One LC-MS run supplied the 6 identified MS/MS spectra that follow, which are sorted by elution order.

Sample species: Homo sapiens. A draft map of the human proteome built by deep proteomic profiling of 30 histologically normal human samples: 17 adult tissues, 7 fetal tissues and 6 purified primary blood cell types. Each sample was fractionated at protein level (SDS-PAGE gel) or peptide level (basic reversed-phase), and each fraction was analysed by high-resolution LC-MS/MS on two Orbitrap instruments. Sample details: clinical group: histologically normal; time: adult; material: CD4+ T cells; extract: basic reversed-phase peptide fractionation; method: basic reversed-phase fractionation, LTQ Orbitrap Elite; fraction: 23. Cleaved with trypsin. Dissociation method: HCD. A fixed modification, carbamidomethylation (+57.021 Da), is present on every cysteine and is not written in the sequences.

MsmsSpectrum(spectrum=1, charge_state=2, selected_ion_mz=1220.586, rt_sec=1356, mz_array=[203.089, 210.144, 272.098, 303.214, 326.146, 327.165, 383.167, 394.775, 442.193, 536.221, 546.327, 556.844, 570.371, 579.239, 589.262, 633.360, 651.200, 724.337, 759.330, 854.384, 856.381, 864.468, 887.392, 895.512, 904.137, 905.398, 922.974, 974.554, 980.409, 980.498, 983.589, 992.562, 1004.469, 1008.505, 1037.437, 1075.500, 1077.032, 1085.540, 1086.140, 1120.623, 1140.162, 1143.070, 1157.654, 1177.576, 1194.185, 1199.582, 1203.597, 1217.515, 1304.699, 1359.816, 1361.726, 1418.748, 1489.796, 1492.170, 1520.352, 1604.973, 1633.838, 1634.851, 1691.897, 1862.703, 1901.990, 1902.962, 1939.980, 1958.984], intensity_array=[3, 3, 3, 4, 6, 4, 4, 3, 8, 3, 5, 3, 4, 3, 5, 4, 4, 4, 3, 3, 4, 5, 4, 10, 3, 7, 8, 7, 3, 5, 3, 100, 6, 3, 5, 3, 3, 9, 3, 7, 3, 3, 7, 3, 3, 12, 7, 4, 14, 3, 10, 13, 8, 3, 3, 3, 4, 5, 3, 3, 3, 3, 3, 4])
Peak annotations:
303.214,y2+
326.146,internal-PGGGG
570.371,y5+
895.512,y10+
922.974,y22++
992.562,y11+
1008.505,y25++
1077.032,y27-NH3++
1085.540,y27++
1120.623,y12+
1304.699,y14+
1361.726,y15+
1418.748,y16+
1489.796,y17+
1633.838,y19+
1634.851,y19+ M+1
1958.984,y24+
Match: [+42.0106]-GGGGPGGGGPGGGSAGGPSQPPGGGGPGIRK
Match confidence: 99%
Alternative assignments: none
Chemical formula: C100H158N36O36; Monoisotopic mass: 2439.1639 Da; Protein's organism: Homo sapiens

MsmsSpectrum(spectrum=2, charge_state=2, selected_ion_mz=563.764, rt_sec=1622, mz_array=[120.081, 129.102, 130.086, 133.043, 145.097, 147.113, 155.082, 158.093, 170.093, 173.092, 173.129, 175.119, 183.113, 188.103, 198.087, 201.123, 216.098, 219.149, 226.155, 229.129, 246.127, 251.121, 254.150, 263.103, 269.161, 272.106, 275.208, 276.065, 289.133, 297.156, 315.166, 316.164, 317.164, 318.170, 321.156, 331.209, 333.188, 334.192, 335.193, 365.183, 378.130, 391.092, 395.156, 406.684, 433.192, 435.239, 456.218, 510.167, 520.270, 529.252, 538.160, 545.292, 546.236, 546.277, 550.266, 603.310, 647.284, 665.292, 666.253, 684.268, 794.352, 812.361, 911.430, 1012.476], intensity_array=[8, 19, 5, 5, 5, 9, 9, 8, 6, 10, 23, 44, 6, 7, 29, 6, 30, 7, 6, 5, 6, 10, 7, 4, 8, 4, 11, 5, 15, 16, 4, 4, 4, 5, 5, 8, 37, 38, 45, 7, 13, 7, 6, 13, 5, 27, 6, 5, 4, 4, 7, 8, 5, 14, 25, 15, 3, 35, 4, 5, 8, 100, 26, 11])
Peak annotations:
120.081,Imm-F
129.102,y1-H2O+
130.086,y1-NH3+
133.043,Imm-C(cam)
147.113,y1+
173.129,internal-TV-CO
183.113,internal-TV-H2O
188.103,a2+
198.087,b2-H2O+
201.123,internal-TV
216.098,b2+
263.103,internal-FD
275.208,y2+
276.065,internal-DC
289.133,internal-CK
297.156,b3-H2O+
315.166,b3+
378.130,internal-FDD
391.092,internal-DDC
406.684,y6++
435.239,y3+
456.218,y7++
538.160,internal-FDDC
550.266,y4+
647.284,y5-H2O+
665.292,y5+
794.352,y6-H2O+
812.361,y6+
911.430,y7+
1012.476,y8+
Match: [+43.0058]-ATVFDDCKK
Match confidence: 99%
Alternative assignments: none
Chemical formula: C47H75N13O17S; Monoisotopic mass: 1125.5125 Da; Protein's organism: Homo sapiens

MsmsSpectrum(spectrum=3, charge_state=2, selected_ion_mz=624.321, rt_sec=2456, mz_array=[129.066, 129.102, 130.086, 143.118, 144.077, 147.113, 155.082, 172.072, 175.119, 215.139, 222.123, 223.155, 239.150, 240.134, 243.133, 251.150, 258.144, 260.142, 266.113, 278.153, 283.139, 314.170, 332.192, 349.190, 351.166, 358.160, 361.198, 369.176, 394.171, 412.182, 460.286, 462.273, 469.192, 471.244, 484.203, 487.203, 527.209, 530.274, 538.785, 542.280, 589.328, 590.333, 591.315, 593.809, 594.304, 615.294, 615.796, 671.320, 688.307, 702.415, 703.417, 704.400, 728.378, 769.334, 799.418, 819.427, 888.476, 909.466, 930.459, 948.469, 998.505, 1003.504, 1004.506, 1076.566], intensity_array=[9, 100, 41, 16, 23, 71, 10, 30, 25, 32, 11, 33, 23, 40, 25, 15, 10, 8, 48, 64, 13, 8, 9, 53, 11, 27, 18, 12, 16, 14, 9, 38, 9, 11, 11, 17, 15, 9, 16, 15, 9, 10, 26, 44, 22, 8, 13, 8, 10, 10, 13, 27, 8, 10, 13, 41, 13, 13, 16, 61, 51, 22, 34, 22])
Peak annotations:
129.102,y1-H2O+
130.086,y1-NH3+
144.077,a1+
147.113,y1+
172.072,b1+
215.139,internal-LE-CO
240.134,internal-KE-H2O
243.133,internal-LE
258.144,internal-KE
260.142,y2-H2O+
278.153,y2+
283.139,b2-NH3+
314.170,internal-ELA
349.190,y3+
358.160,internal-EDL
412.182,b3-NH3+
462.273,y4+
471.244,internal-DLEL
487.203,internal-EDLE
527.209,b4-NH3+
530.274,y9-NH3++
538.785,y9++
591.315,y5+
704.400,y6+
769.334,b6-NH3+
819.427,y7+
930.459,y8-H2O+
948.469,y8+
1076.566,y9+
Match: [+43.0058]-QKEDLELAMK
Match confidence: 99%
Alternative assignments: none
Chemical formula: C52H90N14O19S; Monoisotopic mass: 1246.6227 Da; Protein's organism: Homo sapiens

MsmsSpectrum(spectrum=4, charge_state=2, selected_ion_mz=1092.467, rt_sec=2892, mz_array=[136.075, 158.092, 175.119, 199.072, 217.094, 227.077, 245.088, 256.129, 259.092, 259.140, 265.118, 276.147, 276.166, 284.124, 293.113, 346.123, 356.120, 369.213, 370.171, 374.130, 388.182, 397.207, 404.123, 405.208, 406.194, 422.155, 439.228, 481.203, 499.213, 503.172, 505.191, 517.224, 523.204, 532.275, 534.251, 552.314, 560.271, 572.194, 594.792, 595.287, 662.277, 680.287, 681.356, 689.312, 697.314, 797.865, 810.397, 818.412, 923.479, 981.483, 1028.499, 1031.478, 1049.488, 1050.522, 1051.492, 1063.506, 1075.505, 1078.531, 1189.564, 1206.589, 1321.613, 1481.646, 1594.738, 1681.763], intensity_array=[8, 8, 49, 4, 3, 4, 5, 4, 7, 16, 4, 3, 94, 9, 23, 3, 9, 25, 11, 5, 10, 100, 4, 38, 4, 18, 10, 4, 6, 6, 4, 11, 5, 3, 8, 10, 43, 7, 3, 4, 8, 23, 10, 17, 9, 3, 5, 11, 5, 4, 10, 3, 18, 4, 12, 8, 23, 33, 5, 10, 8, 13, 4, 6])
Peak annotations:
136.075,Imm-Y
158.092,y1-NH3+
175.119,y1+
217.094,a3+
227.077,b3-H2O+
245.088,b3+
259.092,internal-EE
259.140,y2-NH3+
265.118,internal-YT
276.166,y2+
346.123,internal-SEE
356.120,b4-H2O+
374.130,b4+
404.123,internal-CDQ
406.194,internal-EIY
439.228,y3+
503.172,b5+
552.314,y4+
572.194,b6-H2O+
594.792,y9-H2O++
595.287,y9-NH3++
681.356,y5+
797.865,y12++
818.412,y6+
981.483,y7+
1078.531,y8+
1189.564,y9-NH3+
1206.589,y9+
1321.613,y10+
1481.646,y11+
1594.738,y12+
1681.763,y13+
Match: [+43.0058]-GGSEESLCDQPYHEIYTR
Match confidence: 99%
Alternative assignments: none
Chemical formula: C91H134N26O35S; Monoisotopic mass: 2182.9226 Da; Protein's organism: Homo sapiens

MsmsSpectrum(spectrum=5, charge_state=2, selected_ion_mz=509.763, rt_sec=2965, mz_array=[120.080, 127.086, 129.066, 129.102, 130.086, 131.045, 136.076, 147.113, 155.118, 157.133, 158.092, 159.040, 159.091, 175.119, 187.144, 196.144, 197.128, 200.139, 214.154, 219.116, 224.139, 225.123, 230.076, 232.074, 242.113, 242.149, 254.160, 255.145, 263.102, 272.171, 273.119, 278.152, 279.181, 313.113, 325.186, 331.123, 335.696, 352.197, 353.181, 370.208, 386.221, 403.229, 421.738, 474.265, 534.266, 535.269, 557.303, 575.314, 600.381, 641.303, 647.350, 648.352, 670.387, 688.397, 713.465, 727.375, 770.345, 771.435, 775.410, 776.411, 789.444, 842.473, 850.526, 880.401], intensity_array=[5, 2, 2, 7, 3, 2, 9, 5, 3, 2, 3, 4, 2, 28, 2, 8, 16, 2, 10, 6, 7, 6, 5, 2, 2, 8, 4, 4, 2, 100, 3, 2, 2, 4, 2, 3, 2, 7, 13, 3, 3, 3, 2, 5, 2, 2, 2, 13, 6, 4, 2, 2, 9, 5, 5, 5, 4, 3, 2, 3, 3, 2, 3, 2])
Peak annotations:
131.045,a1+
158.092,y1-NH3+
159.040,b1+
175.119,y1+
230.076,b2+
273.119,y2-NH3+
313.113,b3-H2O+
331.123,b3+
335.696,y6-H2O++
386.221,y7-H2O++
403.229,y3+
421.738,y8-H2O++
474.265,y4+
557.303,y5-H2O+
575.314,y5+
670.387,y6-H2O+
688.397,y6+
771.435,y7-H2O+
789.444,y7+
842.473,y8-H2O+
Match: [+43.0058]-DATLTALDR
Match confidence: 99%
Alternative assignments: none
Chemical formula: C41H71N13O17; Monoisotopic mass: 1017.5091 Da; Protein's organism: Homo sapiens

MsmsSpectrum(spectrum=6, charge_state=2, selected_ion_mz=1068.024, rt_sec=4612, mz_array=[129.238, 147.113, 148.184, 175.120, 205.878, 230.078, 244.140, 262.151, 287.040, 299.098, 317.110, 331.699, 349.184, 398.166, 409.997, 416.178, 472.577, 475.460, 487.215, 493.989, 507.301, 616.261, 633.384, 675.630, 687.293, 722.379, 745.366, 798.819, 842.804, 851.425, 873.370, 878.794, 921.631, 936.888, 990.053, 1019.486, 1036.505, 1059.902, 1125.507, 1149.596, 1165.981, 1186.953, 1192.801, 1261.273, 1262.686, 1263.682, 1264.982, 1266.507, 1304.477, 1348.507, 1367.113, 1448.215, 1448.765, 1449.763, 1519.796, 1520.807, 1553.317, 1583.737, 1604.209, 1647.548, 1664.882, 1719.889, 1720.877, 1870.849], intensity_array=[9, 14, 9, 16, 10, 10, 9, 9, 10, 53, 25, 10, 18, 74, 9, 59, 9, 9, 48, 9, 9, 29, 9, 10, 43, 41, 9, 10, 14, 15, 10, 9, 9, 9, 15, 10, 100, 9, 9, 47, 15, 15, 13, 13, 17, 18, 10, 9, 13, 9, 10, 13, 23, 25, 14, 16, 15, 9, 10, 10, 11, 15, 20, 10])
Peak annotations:
175.120,y1+
230.078,b2+
244.140,y2-H2O+
262.151,y2+
299.098,b3-H2O+
317.110,b3+
349.184,y3+
398.166,b4-H2O+
416.178,b4+
487.215,b5+
616.261,b6+
687.293,b7+
722.379,y6+
851.425,y7+
873.370,b8+
1019.486,y9-NH3+
1036.505,y9+
1149.596,y10+
1262.686,y11+
1263.682,y11+ M+1
1448.765,y12+
1449.763,y12+ M+1
1519.796,y13+
1520.807,y13+ M+1
1719.889,y15+
Match: [+43.0058]-DASVAEAWLLGQEPYLSSR
Match confidence: 99%
Alternative assignments: none
Chemical formula: C94H143N25O32; Monoisotopic mass: 2134.0331 Da; Protein's organism: Homo sapiens